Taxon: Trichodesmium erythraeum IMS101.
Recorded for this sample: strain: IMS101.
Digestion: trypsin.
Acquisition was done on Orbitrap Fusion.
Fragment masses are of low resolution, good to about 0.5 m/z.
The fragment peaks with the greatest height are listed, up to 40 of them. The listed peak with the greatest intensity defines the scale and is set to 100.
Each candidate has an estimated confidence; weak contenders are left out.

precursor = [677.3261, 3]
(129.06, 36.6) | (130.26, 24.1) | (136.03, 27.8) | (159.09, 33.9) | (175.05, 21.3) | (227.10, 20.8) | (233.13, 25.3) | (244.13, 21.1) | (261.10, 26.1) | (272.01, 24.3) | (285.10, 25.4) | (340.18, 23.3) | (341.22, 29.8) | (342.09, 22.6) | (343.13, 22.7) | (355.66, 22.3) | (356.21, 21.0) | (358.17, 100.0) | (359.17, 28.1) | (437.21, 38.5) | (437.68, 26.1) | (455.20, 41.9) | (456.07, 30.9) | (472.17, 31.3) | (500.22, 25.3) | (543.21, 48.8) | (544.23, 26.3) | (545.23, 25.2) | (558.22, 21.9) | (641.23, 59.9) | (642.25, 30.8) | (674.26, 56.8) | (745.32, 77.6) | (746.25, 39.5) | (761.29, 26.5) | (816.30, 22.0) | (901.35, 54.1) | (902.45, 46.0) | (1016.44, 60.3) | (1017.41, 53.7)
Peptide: LGHM(ox)WPYIN(deam)GVAMANPNK, likely
Neutral mass: 2028.956 Da
Peak identities:
| m/z | ion |
|---|---|
| 129.06 | y1-H2O |
| 136.03 | imm. Y |
| 159.09 | imm. W |
| 244.13 | y2-NH3 |
| 261.10 | y2 |
| 272.01 | y5++ |
| 340.18 | y3-H2O |
| 341.22 | y3-NH3 |
| 358.17 | y3 |
| 359.17 | y3 M+1 |
| 455.20 | b4 |
| 472.17 | y4 |
| 543.21 | y5 |
| 641.23 | b5 |
| 642.25 | b5 M+1 |
| 674.26 | y6 |
| 745.32 | y7 |
| 746.25 | y7 M+1 |
| 901.35 | b7 or y9 |
| 1016.44 | y10 |